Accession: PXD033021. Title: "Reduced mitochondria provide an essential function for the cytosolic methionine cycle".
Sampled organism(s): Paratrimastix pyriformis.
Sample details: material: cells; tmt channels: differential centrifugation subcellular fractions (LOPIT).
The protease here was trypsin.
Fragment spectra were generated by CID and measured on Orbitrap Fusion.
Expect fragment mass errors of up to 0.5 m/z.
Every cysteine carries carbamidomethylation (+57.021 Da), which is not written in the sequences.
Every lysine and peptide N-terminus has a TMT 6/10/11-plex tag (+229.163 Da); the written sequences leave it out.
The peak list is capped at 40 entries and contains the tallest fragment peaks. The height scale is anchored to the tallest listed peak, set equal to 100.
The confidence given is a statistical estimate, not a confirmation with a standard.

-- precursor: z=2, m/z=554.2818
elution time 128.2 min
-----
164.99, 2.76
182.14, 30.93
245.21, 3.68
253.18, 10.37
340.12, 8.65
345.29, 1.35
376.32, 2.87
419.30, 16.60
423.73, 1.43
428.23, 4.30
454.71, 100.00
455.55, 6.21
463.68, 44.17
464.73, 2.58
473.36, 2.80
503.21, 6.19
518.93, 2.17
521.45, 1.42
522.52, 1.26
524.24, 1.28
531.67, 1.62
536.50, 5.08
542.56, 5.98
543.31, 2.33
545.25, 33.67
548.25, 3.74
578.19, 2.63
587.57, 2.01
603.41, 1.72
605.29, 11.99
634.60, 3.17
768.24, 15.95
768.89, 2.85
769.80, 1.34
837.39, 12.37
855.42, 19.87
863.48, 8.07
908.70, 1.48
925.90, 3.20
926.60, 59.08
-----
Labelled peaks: 182.14 y1; 253.18 y2; 340.12 y3; 503.21 y4; 545.25 prec-H2O++; 605.29 b3; 768.24 b4; 837.39 b5-H2O; 855.42 b5; 926.60 b6
First choice: DLFYSAY
Estimated confidence: 99%
Modified residues: only the fixed ones; Elemental formula: C51[13C]4H75N8[15N]O15; Error: +0.3 ppm; Share of listed intensity explained: 47%; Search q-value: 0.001; Protein: Phosphatidylcholine transfer protein (PAPYR_4442, A0ABQ8UKD8); Precursor neutral mass: 1106.549 Da